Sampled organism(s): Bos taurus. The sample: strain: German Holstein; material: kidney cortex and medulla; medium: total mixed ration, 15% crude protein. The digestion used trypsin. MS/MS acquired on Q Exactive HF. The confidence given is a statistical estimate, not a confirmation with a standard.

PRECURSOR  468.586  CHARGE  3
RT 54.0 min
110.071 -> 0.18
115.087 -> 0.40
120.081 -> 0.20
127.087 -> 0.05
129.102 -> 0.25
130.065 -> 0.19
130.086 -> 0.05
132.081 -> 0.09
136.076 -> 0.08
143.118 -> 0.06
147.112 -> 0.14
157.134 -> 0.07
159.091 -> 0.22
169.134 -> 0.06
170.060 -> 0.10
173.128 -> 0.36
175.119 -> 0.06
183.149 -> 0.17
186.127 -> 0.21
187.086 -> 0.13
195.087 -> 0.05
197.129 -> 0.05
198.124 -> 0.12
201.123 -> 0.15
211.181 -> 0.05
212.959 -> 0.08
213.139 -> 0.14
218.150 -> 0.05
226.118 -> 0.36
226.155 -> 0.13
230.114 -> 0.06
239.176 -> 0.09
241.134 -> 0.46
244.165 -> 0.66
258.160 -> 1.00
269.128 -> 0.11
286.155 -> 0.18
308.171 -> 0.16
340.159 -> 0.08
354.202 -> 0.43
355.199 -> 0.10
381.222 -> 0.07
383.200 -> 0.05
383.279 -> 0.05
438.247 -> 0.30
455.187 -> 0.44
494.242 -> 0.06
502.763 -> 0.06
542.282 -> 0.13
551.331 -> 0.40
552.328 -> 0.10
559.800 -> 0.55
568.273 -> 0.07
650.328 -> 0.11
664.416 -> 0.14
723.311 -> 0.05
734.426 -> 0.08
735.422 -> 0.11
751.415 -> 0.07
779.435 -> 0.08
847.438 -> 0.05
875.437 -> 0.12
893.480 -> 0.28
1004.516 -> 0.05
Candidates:
* WVPQNDLLGHPK | 99%
Modified residues: none
Elemental formula: C65H98N18O17
Calculated mass: 1402.7357 Da
Share of listed intensity explained: 57%
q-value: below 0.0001
Protein: UDP-glucuronosyltransferase (LOC100138004, E1BBB3)
Taxon: Bos taurus
Order not shown by the fragments: W1-V2, P3-Q4
Annotation: immonium H at 110.071 | y1-18 at 129.102 | y1-17 at 130.086 | y1 at 147.112 | immonium W at 159.091 | int(VP-28) at 169.134 | int(GH) at 195.087 | int(VP) at 197.129 | int(PQ-28) at 198.124 | int(PQ) at 226.118 | y2-18 at 226.155 | y2 at 244.165 | a2 at 258.160 | b2 at 286.155 | int(LGH) at 308.171 | int(PQN) at 340.159 | y3 at 381.222 | y4 at 438.247 | int(PQND) at 455.187 | b4-17 at 494.242 | y9-17(2+) at 502.763 | y5 at 551.331 | y10(2+) at 559.800 | int(PQNDL) at 568.273 | y6 at 664.416 | b6-17 at 723.311 | y7 at 779.435 | y8 at 893.480 | y9-17 at 1004.516